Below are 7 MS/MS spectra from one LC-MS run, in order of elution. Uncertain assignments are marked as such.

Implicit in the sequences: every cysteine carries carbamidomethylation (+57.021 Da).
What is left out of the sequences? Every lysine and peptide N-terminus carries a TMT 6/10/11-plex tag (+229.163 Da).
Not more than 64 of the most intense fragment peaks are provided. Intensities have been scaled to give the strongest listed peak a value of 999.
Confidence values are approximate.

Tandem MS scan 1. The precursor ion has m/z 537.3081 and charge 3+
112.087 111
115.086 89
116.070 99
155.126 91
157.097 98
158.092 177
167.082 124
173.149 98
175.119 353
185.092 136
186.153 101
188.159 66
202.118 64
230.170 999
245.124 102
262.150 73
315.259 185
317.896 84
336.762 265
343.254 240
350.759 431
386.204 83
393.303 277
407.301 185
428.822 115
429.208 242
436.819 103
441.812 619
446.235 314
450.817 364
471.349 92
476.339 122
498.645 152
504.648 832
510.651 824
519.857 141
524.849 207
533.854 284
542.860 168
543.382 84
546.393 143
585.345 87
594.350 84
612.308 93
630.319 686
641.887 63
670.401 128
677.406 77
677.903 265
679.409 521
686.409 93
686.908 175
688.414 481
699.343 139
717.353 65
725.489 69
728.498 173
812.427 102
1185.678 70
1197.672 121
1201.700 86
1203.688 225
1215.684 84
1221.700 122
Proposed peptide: LKLS(ph)PSPSSR
Assignment confidence: secure
Mods: phosphorylation on S4; Calculated monoisotopic mass: 1608.9006 Da; Error: +1.2 ppm; Order not shown by the fragments: P5-S6, P7-S8
Annotated peaks: [(175.119, "y1"), (262.150, "y2"), (446.235, "y4"), (630.319, "y6"), (343.254, "b1"), (350.759, "b2^2"), (407.301, "b3^2"), (158.092, "y1-NH3"), (245.124, "y2-NH3"), (429.208, "y4-NH3"), (612.308, "y6-H2O"), (699.343, "y7-H3PO4"), (812.427, "y8-H3PO4"), (585.345, "y9-H3PO4^2"), (441.812, "b4-H3PO4^2"), (533.854, "b6-H3PO4^2"), (315.259, "a1"), (504.648, "p-H3PO4^3"), (112.087, "imm(R-NH3)"), (230.170, "intact tag")]

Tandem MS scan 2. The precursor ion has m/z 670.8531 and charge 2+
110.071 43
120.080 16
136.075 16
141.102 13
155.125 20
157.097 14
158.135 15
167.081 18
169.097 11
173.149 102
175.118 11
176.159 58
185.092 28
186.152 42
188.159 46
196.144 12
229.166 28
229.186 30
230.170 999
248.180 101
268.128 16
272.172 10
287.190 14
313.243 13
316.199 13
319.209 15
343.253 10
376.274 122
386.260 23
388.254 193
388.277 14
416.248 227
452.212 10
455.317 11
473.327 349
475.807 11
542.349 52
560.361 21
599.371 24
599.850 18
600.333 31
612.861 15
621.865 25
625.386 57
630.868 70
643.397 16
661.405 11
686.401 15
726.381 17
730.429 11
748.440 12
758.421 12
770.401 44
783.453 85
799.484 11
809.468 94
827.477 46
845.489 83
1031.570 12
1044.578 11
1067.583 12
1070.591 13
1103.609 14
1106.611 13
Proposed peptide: WPSTS(ph)PK
Assignment confidence: uncertain
Not ruled out: WPST(ph)SPK (outside chance); WPS(ph)TSPK (outside chance)
Annotated peaks (first sequence): [(376.274, "y1"), (473.327, "y2"), (416.248, "b1"), (600.333, "b3"), (455.317, "y2-H2O"), (542.349, "y3-H3PO4"), (643.397, "y4-H3PO4"), (730.429, "y5-H3PO4"), (827.477, "y6-H3PO4"), (770.401, "b5-H3PO4"), (388.254, "a1"), (621.865, "p-H3PO4^2"), (230.170, "intact tag")]

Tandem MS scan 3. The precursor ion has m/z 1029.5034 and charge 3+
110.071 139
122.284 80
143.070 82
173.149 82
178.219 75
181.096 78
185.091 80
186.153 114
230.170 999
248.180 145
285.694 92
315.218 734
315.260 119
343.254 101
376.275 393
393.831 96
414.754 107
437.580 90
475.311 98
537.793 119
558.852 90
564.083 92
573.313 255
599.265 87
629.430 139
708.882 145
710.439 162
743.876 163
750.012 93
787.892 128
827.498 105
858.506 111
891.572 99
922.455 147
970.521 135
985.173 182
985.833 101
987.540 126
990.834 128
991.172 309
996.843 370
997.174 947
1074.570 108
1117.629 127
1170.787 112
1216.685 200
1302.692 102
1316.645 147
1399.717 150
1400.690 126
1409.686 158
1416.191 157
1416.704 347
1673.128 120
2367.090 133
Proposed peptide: LREVMESAVGNSSGSGQNEES(ph)PRK
Assignment confidence: probable
Mods: phosphorylation on S21; Calculated monoisotopic mass: 3085.4905 Da; Error: -0.7 ppm; Order not shown by the fragments: R2-M5, V9-S21, P22-R23
Annotated peaks: [(376.275, "y1"), (629.430, "y3"), (315.218, "y3^2"), (343.254, "b1"), (858.506, "b5"), (987.540, "b6"), (537.793, "b7^2"), (573.313, "b8^2"), (827.498, "y5-H3PO4"), (1399.717, "y11-H3PO4"), (743.876, "y12-H3PO4^2"), (922.455, "y16-H3PO4^2"), (710.439, "b4-NH3"), (970.521, "b6-NH3"), (315.260, "a1"), (996.843, "p-H3PO4^3"), (230.170, "intact tag"), (997.174, "p-H3PO4^3 M+1")]

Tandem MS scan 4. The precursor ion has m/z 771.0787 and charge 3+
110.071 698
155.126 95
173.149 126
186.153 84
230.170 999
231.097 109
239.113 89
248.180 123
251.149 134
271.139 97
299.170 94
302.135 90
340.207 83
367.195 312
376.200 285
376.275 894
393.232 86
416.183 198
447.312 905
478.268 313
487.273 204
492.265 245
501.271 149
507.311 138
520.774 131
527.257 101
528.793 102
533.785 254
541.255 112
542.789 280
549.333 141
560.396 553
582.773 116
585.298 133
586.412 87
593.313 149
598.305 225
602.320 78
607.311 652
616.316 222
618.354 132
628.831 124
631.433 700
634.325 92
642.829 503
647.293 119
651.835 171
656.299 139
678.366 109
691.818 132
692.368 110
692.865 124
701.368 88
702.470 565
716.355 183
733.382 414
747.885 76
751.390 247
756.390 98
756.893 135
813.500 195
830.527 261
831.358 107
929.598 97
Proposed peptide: YRS(ph)DIHTEAVQAALAK
Assignment confidence: secure
Mods: phosphorylation on S3; Calculated monoisotopic mass: 2310.2139 Da; Error: +0.2 ppm; Order not shown by the fragments: S3-D4, I5-H6, T7-E8
Annotated peaks: [(376.275, "y1"), (447.312, "y2"), (560.396, "y3"), (631.433, "y4"), (702.470, "y5"), (830.527, "y6"), (929.598, "y7"), (393.232, "b1"), (549.333, "b2"), (831.358, "b4"), (416.183, "b4^2"), (541.255, "b6^2"), (656.299, "b8^2"), (691.818, "b9^2"), (813.500, "y6-NH3"), (618.354, "b3-H3PO4"), (733.382, "b4-H3PO4"), (367.195, "b4-H3PO4^2"), (492.265, "b6-H3PO4^2"), (542.789, "b7-H3PO4^2"), (582.773, "b7-H2O^2"), (607.311, "b8-H3PO4^2"), (647.293, "b8-H2O^2"), (642.829, "b9-H3PO4^2"), (692.368, "b10-H3PO4^2"), (756.390, "b11-H3PO4^2"), (231.097, "internal TE"), (239.113, "internal HT"), (251.149, "internal IH"), (271.139, "internal QAA"), (299.170, "internal AVQ"), (302.135, "internal TEA"), (110.071, "imm(H)"), (230.170, "intact tag"), (692.865, "b10-H3PO4^2 M+1"), (756.893, "b11-H3PO4^2 M+1")]

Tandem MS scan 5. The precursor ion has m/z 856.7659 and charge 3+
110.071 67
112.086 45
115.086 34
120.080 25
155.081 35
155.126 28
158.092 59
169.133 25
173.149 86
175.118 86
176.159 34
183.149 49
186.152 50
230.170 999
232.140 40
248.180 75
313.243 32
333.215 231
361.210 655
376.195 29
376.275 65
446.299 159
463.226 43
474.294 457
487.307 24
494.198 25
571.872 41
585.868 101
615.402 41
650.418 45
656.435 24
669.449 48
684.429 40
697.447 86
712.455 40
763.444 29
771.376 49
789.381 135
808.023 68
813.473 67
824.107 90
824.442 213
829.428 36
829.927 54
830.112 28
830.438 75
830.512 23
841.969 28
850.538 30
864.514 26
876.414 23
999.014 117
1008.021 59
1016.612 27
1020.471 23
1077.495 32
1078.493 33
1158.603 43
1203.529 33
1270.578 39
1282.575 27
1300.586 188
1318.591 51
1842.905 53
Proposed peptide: MIPLEKPGS(ph)GGSSPGATSGSGR
Assignment confidence: favoured
Not ruled out: MIPLEKPGSGGS(ph)SPGATSGSGR (outside chance)
Annotated peaks (first sequence): [(175.118, "y1"), (232.140, "y2"), (376.195, "y4"), (463.226, "y5"), (789.381, "y9"), (876.414, "y10"), (1020.471, "y12"), (1077.495, "y13"), (361.210, "b1"), (474.294, "b2"), (684.429, "b4"), (813.473, "b5"), (585.868, "b6^2"), (158.092, "y1-NH3"), (771.376, "y9-H2O"), (1203.529, "y15-H3PO4"), (1300.586, "y16-H3PO4"), (829.428, "y17-H3PO4^2"), (999.014, "y20-H3PO4^2"), (333.215, "a1"), (446.299, "a2"), (656.435, "a4"), (824.107, "p-H3PO4^3"), (155.081, "internal PG"), (487.307, "internal EK"), (697.447, "internal PLEK"), (112.086, "imm(R-NH3)"), (230.170, "intact tag"), (824.442, "p-H3PO4^3 M+1"), (829.927, "y17-H3PO4^2 M+1"), (1078.493, "y13 M+1")]

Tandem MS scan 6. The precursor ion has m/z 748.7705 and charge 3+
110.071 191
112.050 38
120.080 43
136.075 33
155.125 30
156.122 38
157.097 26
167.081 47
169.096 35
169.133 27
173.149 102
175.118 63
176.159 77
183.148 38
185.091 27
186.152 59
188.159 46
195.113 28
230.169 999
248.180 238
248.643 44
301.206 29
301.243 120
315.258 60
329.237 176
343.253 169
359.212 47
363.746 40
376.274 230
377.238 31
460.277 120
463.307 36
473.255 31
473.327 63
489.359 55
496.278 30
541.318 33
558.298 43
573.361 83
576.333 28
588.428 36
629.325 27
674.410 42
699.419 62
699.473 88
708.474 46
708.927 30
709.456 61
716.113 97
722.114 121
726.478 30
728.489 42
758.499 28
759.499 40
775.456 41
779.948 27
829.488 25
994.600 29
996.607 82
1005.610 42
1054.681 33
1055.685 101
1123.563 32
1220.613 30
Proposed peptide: VMLTTAGGTKGT(ph)VIK
Assignment confidence: favoured
Not ruled out: VMLTTAGGT(ph)KGTVIK (outside chance)
Annotated peaks (first sequence): [(376.274, "y1"), (489.359, "y2"), (588.428, "y3"), (329.237, "b1"), (460.277, "b2"), (573.361, "b3"), (674.410, "b4"), (775.456, "b5"), (728.489, "y5-H3PO4"), (779.948, "b12-H3PO4^2"), (829.488, "b13-H3PO4^2"), (301.243, "a1"), (716.113, "p-H3PO4^3"), (230.169, "intact tag")]

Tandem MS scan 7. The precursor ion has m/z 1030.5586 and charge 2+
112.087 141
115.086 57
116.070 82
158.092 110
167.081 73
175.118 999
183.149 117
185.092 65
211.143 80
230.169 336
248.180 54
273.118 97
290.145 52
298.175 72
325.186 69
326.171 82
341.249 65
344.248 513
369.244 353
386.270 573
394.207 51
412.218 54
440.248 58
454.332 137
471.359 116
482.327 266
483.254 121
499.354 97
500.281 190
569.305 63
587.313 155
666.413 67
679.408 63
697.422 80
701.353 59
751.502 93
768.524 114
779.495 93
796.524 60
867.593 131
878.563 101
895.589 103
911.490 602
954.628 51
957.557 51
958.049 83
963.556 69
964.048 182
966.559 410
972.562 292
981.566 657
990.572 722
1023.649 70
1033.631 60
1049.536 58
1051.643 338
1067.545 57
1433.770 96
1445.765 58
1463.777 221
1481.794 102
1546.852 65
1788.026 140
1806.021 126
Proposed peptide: RIPSIVSS(ph)PLNSPLDR
Assignment confidence: probable
Not ruled out: RIPSIVS(ph)SPLNSPLDR (outside chance)
Mods: phosphorylation on S8; Calculated monoisotopic mass: 2059.1030 Da; Error: -0.2 ppm; Order not shown by the fragments: P3-I5, S7-S8, P9-L10, P13-L14
Annotated peaks (first sequence): [(175.118, "y1"), (290.145, "y2"), (500.281, "y4"), (587.313, "y5"), (701.353, "y6"), (911.490, "y8"), (386.270, "b1"), (499.354, "b2"), (796.524, "b5"), (895.589, "b6"), (158.092, "y1-NH3"), (273.118, "y2-NH3"), (483.254, "y4-NH3"), (569.305, "y5-H2O"), (1067.545, "y10-H3PO4"), (1463.777, "y14-H3PO4"), (482.327, "b2-NH3"), (666.413, "b4-NH3"), (779.495, "b5-NH3"), (878.563, "b6-NH3"), (1051.643, "b8-H3PO4"), (1788.026, "b15-H3PO4"), (471.359, "a2"), (768.524, "a5"), (867.593, "a6"), (981.566, "p-H3PO4^2"), (167.081, "internal PS-H2O"), (183.149, "internal IP-CO"), (185.092, "internal PS"), (211.143, "internal IP"), (298.175, "internal IPS"), (325.186, "internal PLN"), (326.171, "internal PLD"), (412.218, "internal PLNS"), (112.087, "imm(R-NH3)"), (230.169, "intact tag")]

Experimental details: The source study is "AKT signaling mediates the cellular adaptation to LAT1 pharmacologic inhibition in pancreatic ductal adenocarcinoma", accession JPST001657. Taxon: Homo sapiens. Cell lysates digested, labelled with tandem mass tags, phosphopeptides enriched by immobilized metal affinity chromatography (stepwise elution fractions); LC-MS/MS on a Q Exactive with MS2-based TMT quantitation. Digestion enzyme: trypsin. The data come from Q Exactive.